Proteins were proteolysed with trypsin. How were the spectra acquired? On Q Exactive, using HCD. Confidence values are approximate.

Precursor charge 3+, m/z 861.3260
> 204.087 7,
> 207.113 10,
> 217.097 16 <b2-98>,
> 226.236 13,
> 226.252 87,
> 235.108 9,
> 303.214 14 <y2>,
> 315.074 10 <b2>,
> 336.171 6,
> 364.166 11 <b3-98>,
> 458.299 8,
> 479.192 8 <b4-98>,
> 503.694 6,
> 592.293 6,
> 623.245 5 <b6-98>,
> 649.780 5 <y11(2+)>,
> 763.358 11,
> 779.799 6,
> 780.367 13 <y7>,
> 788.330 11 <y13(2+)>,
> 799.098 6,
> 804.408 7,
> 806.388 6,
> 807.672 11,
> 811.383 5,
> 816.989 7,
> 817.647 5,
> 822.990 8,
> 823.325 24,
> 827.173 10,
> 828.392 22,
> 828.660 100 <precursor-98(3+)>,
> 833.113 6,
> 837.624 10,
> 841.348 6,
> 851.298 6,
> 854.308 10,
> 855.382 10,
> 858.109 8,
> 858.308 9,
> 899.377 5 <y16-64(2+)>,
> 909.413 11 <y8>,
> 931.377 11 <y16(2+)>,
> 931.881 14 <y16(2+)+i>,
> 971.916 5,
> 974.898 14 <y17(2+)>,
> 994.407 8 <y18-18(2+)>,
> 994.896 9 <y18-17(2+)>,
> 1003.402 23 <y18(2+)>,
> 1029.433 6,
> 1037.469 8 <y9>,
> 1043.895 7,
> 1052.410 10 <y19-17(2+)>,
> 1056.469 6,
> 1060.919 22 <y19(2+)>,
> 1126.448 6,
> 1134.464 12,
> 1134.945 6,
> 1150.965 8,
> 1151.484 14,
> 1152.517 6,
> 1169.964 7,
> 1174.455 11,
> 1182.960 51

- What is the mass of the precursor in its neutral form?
  First m/z − 1.00728, then × 3: 2580.956 Da.

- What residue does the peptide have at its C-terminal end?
  K (lysine).

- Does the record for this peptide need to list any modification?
  Yes. To report: phosphorylation on S2 and oxidation on M12.

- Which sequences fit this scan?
  FS(ph)FDGSGNDNYM(ox)NQEGSSMDRK - near certain

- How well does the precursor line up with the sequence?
  The m/z calculates to 861.3247, so the error is +1.5 ppm.

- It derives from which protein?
  Sucrose-phosphate synthase 1 (SPS1, Q94BT0), residues 705 to 726.

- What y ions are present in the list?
  y2, y7, y8, y9, y11, y13, y16, y17, y18 and y19.

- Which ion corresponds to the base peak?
  The ion observed at m/z 828.660 is precursor-98(3+). It represents the whole peptide after loss of phosphoric acid.